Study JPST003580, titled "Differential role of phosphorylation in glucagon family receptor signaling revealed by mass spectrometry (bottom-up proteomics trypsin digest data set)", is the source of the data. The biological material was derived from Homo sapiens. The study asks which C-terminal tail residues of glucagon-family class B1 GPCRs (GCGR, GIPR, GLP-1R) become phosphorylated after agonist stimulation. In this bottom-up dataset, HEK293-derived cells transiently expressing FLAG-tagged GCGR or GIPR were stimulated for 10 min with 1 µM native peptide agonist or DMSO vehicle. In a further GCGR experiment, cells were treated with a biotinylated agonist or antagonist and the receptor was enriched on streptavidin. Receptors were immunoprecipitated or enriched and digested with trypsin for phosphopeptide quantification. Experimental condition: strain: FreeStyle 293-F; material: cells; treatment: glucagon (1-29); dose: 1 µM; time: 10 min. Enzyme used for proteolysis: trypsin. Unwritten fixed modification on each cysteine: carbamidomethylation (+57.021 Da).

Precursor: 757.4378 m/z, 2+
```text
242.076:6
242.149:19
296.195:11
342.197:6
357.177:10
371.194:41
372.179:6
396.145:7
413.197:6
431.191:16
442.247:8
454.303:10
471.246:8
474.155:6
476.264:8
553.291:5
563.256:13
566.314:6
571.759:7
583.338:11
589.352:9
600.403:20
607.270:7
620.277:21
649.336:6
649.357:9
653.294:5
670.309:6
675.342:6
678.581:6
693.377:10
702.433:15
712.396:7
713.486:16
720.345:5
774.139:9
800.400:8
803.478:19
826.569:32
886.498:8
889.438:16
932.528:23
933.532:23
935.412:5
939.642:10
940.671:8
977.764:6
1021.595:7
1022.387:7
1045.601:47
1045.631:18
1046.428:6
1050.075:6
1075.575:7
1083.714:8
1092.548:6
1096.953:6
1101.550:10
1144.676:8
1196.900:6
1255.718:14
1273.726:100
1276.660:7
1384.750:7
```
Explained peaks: 600.40 (y5), 713.49 (y6), 826.57 (y7), 939.64 (y8), 1083.71 (y10), 431.19 (b4), 670.31 (b7-18)
First choice: SNTQGSILINLLLK (confidence 90%)
Chemical formula: C67H120N18O21 | Monoisotopic mass: 1512.8875 Da | Matched intensity: 14% | Backbone bonds with an ion: 5 of 13 | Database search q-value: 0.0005 | Organism: Homo sapiens | Measured neutral mass: 1512.861 Da | Residues whose order the peaks leave open: S1-Q4, G5-S6, N10-K14